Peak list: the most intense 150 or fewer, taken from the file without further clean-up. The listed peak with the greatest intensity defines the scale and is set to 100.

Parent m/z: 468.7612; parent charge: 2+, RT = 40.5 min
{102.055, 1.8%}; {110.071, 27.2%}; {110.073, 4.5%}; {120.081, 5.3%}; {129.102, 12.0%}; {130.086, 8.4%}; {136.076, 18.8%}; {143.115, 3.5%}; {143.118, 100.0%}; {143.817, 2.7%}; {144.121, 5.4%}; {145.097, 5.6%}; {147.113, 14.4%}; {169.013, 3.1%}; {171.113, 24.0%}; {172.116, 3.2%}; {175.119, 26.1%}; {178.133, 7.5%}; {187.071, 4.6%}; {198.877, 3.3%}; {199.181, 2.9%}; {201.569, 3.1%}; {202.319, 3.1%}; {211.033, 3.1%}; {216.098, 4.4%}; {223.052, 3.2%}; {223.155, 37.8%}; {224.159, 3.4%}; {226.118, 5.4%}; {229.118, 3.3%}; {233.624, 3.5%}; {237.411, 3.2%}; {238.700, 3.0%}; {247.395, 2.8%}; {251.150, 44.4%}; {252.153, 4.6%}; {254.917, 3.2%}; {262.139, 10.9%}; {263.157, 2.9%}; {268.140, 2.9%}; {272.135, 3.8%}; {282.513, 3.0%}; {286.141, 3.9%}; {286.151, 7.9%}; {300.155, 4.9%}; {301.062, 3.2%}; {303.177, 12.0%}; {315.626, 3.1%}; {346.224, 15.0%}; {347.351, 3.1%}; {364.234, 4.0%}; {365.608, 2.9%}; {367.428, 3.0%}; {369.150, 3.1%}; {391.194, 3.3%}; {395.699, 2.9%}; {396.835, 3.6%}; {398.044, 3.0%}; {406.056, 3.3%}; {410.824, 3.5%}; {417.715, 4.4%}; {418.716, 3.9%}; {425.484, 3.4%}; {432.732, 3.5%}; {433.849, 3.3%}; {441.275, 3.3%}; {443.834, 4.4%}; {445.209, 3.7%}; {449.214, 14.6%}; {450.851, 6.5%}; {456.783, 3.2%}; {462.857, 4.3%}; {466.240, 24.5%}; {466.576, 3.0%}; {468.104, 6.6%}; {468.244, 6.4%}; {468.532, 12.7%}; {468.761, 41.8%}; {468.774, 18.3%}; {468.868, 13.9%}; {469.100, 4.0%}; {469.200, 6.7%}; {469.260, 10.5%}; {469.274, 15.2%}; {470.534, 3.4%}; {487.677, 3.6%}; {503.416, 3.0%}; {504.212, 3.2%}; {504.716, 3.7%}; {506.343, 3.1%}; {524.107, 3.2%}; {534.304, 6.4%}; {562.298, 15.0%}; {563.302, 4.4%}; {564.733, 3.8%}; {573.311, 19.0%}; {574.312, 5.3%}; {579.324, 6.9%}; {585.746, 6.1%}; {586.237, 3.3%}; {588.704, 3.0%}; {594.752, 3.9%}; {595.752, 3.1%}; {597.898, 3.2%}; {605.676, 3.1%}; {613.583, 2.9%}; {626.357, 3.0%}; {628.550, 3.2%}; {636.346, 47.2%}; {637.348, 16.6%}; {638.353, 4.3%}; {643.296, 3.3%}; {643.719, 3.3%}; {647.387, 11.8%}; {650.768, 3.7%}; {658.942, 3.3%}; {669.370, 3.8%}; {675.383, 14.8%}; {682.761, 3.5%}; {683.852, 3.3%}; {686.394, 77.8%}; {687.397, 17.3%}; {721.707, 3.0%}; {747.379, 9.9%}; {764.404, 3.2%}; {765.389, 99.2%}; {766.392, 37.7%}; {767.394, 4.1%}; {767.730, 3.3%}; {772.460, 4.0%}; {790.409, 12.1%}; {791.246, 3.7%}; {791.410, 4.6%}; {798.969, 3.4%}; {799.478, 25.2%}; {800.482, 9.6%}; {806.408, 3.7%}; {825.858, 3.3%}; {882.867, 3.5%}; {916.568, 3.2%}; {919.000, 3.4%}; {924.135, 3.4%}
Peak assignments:
immonium E: 102.06
y1-H2O+: 129.10
y1-NH3+: 130.09
immonium Y: 136.08
y1+: 147.11
y2+: 262.14
b3+: 449.21
precursor++: 468.76
a4+: 534.30
b4+: 562.30
b4+ iso1: 563.30
a5+: 647.39
b5+: 675.38
b6+: 790.41
b6+ iso1: 791.41
Possible identities:
  RYELIDK	0.85
Mods: none
Formula: C42H69N11O13
Mass error: +0.2 ppm
Bond coverage: 4 of 6
Order not fixed by the main ion series: R1-E3

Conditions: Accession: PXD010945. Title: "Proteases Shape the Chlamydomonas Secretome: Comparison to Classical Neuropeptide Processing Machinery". Biological source: Chlamydomonas reinhardtii. The sample was digested using trypsin. What were the spectra measured on? Orbitrap Fusion.